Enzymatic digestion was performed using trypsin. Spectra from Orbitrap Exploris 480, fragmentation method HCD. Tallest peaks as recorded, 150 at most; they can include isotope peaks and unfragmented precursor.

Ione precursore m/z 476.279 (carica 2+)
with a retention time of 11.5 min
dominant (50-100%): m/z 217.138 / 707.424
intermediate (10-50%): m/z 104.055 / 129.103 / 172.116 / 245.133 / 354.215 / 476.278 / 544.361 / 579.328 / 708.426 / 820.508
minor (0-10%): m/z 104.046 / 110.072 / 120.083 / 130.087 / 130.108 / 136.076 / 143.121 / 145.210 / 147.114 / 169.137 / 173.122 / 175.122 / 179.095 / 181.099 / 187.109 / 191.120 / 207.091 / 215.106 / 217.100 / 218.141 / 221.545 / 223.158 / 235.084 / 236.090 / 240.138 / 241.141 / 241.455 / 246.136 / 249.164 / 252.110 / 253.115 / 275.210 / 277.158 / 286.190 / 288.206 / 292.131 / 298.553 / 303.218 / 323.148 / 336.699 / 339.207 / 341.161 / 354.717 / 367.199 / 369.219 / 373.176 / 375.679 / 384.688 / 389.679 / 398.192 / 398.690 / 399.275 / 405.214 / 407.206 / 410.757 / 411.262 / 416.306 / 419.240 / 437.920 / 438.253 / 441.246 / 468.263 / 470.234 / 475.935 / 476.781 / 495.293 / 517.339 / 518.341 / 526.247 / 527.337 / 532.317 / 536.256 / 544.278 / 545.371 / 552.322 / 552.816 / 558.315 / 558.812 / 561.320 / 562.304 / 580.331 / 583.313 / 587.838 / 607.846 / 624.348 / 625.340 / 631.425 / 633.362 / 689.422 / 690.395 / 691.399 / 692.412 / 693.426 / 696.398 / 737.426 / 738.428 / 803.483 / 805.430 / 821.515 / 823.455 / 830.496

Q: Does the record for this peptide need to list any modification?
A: No modifications to list.

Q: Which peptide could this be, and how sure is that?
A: MIYQIRK (99%)

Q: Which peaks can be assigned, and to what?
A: 104.055 imm. M, 129.103 y1-H2O+, 130.087 y1-NH3+, 130.108 y1-H2O+ isotope, 136.076 imm. Y, 147.114 y1+, 217.138 a2+, 218.141 a2+ isotope, 245.133 b2+, 246.136 b2+ isotope, 277.158 internal-IY, 286.190 y2-NH3+, 292.131 internal-YQ, 303.218 y2+, 354.215 y5++, 354.717 y5++ isotope, 399.275 y3-NH3+, 405.214 internal-IYQ, 410.757 y6++, 411.262 y6++ isotope, 476.278 prec++, 476.781 prec++ isotope, 527.337 y4-NH3+, 536.256 b4+, 544.361 y4+, 561.320 internal-YQIR, 690.395 y5-NH3+, 691.399 y5-NH3+ isotope, 707.424 y5+, 708.426 y5+ isotope, 803.483 y6-NH3+, 820.508 y6+, 821.515 y6+ isotope
Probable second peptide in the scan: KEDPLLVTADKAK [z=3] - 373.176 b3+, 583.313 b5+, 633.362 y6+, 696.398 b6+